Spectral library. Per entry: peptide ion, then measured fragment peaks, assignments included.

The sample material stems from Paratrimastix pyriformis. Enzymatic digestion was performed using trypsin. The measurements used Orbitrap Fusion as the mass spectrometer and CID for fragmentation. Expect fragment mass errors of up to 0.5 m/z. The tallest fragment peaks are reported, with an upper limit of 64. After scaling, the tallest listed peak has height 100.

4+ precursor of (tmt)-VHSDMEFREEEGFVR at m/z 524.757
219.62, 18; 230.23, 10
233.76, 16 b2 2+; 242.78, 7
277.15, 12 b3 2+; 289.75, 8
317.32, 10; 325.82, 49
329.22, 17 b1; 334.77, 59 b4 2+
376.25, 6; 377.40, 7
386.29, 9; 391.21, 10
400.20, 8 b5 2+; 411.22, 7
433.29, 9 y7 2+ or y10 3+; 434.41, 6
455.66, 23; 456.40, 6
463.81, 11; 464.66, 32 b6 2+
465.28, 10; 466.43, 37 b2
478.19, 22 y4; 479.23, 6 y4 isotope
497.36, 6; 502.84, 17
503.79, 21; 506.96, 11
508.93, 46; 511.35, 9 y8 2+
512.75, 18; 514.05, 13
515.92, 72; 517.61, 23
518.90, 8; 520.26, 44 parent-H2O 4+
540.45, 11 b11 3+; 544.49, 14 y13 3+
571.12, 6; 584.89, 100 y9 2+
587.63, 15; 589.71, 7
599.05, 7; 607.30, 8 y5
616.14, 6; 617.76, 16
618.49, 9; 628.86, 21
640.32, 8 a4 or y10-H2O 2+; 640.94, 7
646.61, 9; 649.46, 58 y10 2+
668.40, 6 b4; 669.37, 9
672.39, 12; 698.35, 7
699.40, 14; 714.96, 80 y11 2+
772.67, 29 y12 2+; 806.88, 15
816.10, 35 y13 2+; 893.53, 16
Confidence: 99%